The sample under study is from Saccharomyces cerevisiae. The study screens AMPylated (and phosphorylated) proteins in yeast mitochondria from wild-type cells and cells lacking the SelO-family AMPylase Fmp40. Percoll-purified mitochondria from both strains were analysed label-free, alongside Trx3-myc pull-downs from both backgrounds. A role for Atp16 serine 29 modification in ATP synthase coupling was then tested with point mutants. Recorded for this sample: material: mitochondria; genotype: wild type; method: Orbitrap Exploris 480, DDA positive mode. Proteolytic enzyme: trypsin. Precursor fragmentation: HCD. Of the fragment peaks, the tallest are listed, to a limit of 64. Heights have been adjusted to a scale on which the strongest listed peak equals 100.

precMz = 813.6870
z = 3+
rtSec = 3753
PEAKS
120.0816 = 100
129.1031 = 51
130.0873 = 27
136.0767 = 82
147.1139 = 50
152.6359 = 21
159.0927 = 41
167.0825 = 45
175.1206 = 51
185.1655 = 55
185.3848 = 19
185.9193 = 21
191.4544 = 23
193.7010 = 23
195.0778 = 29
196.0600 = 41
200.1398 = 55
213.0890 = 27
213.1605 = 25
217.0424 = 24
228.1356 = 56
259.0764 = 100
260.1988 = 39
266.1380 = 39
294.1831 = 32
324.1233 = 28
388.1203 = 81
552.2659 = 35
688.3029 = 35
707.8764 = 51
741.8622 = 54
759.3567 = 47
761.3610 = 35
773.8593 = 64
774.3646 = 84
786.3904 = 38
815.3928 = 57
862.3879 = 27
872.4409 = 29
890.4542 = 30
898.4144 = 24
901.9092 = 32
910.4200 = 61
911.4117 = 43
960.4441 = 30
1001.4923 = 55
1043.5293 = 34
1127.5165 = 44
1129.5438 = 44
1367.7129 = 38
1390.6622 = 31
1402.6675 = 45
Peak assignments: [(175.12, "y1"), (759.36, "y6"), (872.44, "y7"), (1001.49, "y8"), (1129.54, "y9"), (1390.66, "y11"), (761.36, "y12++"), (910.42, "y15++"), (901.91, "y15-NH3++"), (213.09, "b2-CH4SO"), (259.08, "b2-H2O"), (388.12, "b3-H2O"), (120.08, "imm(F)")]
Call: EM[+15.9949]EVDPSNMNFQELANHFDR (prob. 90%)
Precursor error: +5.1 ppm
Intensity explained: 31%
Observed mass: 2438.039 Da
Residues the ladder does not order: E1-D5, P6-N8, N10-F11, A15-D19